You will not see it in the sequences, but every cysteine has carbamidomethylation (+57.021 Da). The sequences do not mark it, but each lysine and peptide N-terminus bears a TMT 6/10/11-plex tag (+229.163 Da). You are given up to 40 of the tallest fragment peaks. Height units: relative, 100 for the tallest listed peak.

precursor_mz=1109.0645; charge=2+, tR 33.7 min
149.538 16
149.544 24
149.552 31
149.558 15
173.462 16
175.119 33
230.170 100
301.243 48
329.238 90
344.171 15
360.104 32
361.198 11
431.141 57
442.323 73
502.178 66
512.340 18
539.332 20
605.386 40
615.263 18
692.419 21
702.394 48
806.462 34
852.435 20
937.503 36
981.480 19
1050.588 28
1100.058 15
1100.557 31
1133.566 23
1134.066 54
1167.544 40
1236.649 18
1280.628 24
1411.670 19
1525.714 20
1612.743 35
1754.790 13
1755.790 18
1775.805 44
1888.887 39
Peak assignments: 175.119: y1 +R, 361.198: y2 +W, 852.435: y6, 981.480: y7 +E, 1167.544: y9 +GE, 1280.628: y10 +L, 1411.670: y11 +M, 1525.714: y12 +N, 1612.743: y13 +S, 1775.805: y14 +Y, 1888.887: y15 +L, 329.238: b1 +V, 442.323: b2 +L, 605.386: b3 +Y, 692.419: b4 +S, 806.462: b5 +N, 937.503: b6 +M, 1050.588: b7 +L, 1236.649: b9 +GE, 344.171: y2-NH3, 301.243: a1, 1100.058: precursor-H2O^2, 1100.557: precursor-NH3^2, 230.170: cleaved tag
Sequences that fit: {"VLYSNMLGEENTYLWR": "99%"}
Theoretical neutral mass: 2216.1139 Da
Mass error: +0.3 ppm
Matched intensity: 65%
Backbone bonds with an ion: 11 of 15
Measured neutral mass: 2216.114 Da

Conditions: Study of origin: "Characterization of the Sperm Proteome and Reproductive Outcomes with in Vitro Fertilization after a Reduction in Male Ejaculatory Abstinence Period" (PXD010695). The analysed material came from Homo sapiens. Sample details: material: sperm from semen; clinical group: normal. Proteins were digested with trypsin. Which instrument and fragmentation? Orbitrap Fusion and HCD.